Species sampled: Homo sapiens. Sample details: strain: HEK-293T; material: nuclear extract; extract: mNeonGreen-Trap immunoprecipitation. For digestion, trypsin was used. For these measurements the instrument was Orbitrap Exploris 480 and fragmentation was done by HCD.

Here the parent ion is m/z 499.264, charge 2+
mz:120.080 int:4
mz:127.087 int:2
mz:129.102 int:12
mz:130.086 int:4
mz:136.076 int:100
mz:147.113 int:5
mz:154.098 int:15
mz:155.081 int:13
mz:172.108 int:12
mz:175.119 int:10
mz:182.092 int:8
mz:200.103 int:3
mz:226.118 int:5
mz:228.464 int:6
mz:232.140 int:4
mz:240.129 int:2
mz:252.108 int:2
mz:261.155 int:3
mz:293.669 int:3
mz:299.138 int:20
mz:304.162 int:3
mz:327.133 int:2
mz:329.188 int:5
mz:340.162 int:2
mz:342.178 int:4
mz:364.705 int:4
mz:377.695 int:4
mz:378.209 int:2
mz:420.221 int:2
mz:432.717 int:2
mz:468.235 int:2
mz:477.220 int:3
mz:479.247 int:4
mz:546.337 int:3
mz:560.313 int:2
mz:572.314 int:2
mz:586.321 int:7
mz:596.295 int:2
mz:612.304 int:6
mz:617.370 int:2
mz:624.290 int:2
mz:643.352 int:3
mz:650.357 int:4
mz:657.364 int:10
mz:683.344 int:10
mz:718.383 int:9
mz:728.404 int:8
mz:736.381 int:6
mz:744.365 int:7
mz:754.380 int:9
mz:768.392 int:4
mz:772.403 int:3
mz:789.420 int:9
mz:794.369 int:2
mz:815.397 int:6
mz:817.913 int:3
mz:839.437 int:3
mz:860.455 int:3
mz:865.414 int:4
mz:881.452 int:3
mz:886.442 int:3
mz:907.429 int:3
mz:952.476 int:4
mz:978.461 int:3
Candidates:
- PQNHFLNK	75%
Matched peaks: y(1) 147.113, y(2) 261.155, y(6) 772.403, b(2) 226.118, b(3) 340.162, b(4) 477.220, b(5) 624.290, y(1)-18 129.102, y(1)-17 130.086, a(5) 596.295, imm F 120.080